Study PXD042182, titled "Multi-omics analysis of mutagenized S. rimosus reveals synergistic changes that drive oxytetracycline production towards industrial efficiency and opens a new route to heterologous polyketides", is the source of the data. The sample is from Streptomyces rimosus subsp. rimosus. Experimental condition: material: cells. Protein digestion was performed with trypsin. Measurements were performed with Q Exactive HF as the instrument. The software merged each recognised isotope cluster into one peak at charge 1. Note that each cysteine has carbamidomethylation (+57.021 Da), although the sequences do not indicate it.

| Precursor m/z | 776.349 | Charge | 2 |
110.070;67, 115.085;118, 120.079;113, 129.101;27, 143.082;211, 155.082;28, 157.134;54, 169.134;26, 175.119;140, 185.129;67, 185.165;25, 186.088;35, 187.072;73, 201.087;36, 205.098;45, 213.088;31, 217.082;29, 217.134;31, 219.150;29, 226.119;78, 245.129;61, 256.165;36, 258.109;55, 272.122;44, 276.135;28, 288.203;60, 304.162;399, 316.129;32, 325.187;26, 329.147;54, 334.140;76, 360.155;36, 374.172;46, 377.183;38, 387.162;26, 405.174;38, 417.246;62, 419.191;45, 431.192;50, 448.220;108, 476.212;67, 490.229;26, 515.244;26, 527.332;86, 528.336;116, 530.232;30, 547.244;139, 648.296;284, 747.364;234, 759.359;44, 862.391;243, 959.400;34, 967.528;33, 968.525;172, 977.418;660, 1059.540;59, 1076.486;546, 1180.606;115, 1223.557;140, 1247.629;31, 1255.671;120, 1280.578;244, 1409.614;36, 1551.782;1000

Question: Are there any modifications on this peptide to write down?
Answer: No modifications to list.

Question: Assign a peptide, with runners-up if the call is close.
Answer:
1) AAEGFVDDVTGADER | 99%

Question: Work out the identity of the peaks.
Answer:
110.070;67 n/a, 115.085;118 a2, 120.079;113 immonium F, 129.101;27 n/a, 143.082;211 b2, 155.082;28 n/a, 157.134;54 n/a, 169.134;26 n/a, 175.119;140 y1, 185.129;67 n/a, 185.165;25 n/a, 186.088;35 n/a, 187.072;73 internal EG, 201.087;36 internal AE, 205.098;45 internal GF, 213.088;31 n/a, 217.082;29 n/a, 217.134;31 n/a, 219.150;29 n/a, 226.119;78 n/a, 245.129;61 n/a, 256.165;36 n/a, 258.109;55 internal AEG, 272.122;44 b3, 276.135;28 n/a, 288.203;60 n/a, 304.162;399 y2, 316.129;32 internal EGF-H2O, 325.187;26 n/a, 329.147;54 b4, 334.140;76 internal EGF, 360.155;36 n/a, 374.172;46 n/a, 377.183;38 n/a, 387.162;26 n/a, 405.174;38 n/a, 417.246;62 n/a, 419.191;45 y3, 431.192;50 n/a, 448.220;108 a5, 476.212;67 b5, 490.229;26 y4, 515.244;26 n/a, 527.332;86 n/a, 528.336;116 n/a, 530.232;30 y10-NH3++, 547.244;139 y5, 648.296;284 y6, 747.364;234 y7, 759.359;44 n/a, 862.391;243 y8, 959.400;34 y9-H2O, 967.528;33 n/a, 968.525;172 n/a, 977.418;660 y9, 1059.540;59 n/a, 1076.486;546 y10, 1180.606;115 n/a, 1223.557;140 y11, 1247.629;31 n/a, 1255.671;120 n/a, 1280.578;244 y12, 1409.614;36 y13, 1551.782;1000 n/a